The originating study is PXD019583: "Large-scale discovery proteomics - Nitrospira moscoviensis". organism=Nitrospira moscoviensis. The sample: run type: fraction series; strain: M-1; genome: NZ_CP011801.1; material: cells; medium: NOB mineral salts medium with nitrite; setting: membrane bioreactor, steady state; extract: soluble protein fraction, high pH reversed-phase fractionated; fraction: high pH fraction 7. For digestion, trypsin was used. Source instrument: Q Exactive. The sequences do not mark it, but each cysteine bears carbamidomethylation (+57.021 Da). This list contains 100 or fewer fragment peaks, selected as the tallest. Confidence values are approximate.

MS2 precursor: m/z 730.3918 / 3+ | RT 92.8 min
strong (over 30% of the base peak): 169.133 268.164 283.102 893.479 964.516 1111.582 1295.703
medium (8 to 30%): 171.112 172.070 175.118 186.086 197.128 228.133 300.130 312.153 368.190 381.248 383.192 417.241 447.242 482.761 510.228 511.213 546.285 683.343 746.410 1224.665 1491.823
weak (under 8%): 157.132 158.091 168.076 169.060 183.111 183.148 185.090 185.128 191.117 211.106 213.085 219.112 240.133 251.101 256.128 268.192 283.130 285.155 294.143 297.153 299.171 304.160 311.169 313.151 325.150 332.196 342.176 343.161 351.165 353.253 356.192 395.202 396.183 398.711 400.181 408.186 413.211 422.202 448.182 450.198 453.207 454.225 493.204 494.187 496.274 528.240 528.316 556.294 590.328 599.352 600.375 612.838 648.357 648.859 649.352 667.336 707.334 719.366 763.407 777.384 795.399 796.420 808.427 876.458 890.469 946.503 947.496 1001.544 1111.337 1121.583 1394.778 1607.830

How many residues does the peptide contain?
20 residues long.

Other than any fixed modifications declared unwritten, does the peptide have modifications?
No, none.

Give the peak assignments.
y1 +R: 175.118
y2 +E: 304.160
y3 +I: 417.241
y4 +E: 546.285
y5 +H: 683.343
y5^2: 342.176
y6 +L: 796.420
y7 +P: 893.479
y7^2: 447.242
y8 +A: 964.516
y8^2: 482.761
y9 +F: 1111.582
y9^2: 556.294
y10 +L: 1224.665
y10^2: 612.838
y11 +A: 1295.703
y11^2: 648.357
y12 +V: 1394.778
y13 +P: 1491.823
y13^2: 746.410
b2 +AV: 171.112
b3 +Q: 299.171
b4 +G: 356.192
b8: 795.399
y1-NH3: 158.091
y8-H2O: 946.503
b5-NH3: 453.207
b8-H2O: 777.384
b9-H2O: 876.458
b10-H2O: 947.496
internal AL-CO: 157.132
internal PV-CO: 169.133
internal GN: 172.070
internal DP-CO: 185.090
internal AL: 185.128
internal QG: 186.086
internal FA-CO: 191.117
internal PV: 197.128
internal DP: 213.085
internal FA: 219.112
internal VQ: 228.133
internal PVA: 268.164
internal VQG: 285.155
internal QGN: 300.130
internal DPV: 312.153
internal ALF: 332.196
internal NLD: 343.161
internal PVAL: 381.248
internal DPVA: 383.192
internal GNLD: 400.181
internal QGNL: 413.211
internal PVALF: 528.316
internal PLHEI: 590.328
internal PVALFA: 599.352
internal PLHEIE: 719.366
y11^2 isotope: 648.859

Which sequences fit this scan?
{"AVQGNLDPVALFAPLHEIER": "99%"}

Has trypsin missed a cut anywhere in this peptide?
It has none.

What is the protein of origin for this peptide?
Uroporphyrinogen decarboxylase (hemE, A0A0K2G989), residues 277 to 296.

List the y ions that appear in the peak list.
y1, y2, y3, y4, y5, y6, y7, y8, y9, y10, y11, y12 and y13.